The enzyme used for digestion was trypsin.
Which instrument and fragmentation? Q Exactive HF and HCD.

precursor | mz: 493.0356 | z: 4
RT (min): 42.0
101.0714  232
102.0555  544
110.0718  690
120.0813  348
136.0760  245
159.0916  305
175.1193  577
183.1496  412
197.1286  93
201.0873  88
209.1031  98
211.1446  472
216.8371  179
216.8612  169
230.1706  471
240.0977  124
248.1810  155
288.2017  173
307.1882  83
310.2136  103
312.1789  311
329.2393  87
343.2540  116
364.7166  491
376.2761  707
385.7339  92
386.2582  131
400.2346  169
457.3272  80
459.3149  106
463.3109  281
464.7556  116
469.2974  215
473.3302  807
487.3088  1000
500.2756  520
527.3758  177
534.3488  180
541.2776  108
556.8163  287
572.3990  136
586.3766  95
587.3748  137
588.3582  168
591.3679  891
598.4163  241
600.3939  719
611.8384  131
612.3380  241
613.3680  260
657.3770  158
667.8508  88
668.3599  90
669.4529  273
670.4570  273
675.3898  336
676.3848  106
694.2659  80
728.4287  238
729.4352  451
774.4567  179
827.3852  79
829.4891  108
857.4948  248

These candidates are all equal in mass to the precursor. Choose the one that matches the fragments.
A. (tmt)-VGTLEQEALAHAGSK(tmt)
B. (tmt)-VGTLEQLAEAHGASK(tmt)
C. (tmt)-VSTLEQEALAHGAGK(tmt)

(tmt)-VGTLEQLAEAHGASK(tmt), listed as B.

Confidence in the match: 99%
Annotated peaks: y1+ at 376.2761, y2+ at 463.3109, y3+ at 534.3488, y4+ at 591.3679, y5+ at 728.4287, y5++ at 364.7166, y6++ at 400.2346, y7++ at 464.7556, y8++ at 500.2756, y9++ at 556.8163, b1+ at 329.2393, b2+ at 386.2582, b3+ at 487.3088, b4+ at 600.3939, b5+ at 729.4352, b6+ at 857.4948, y10-H2O++ at 611.8384, y10-NH3++ at 612.3380, b3-H2O+ at 469.2974, a3+ at 459.3149, a4+ at 572.3990, int(AE) at 201.0873, int(AH) at 209.1031, immonium Q at 101.0714, immonium E at 102.0555, immonium H at 110.0718, intact tag at 230.1706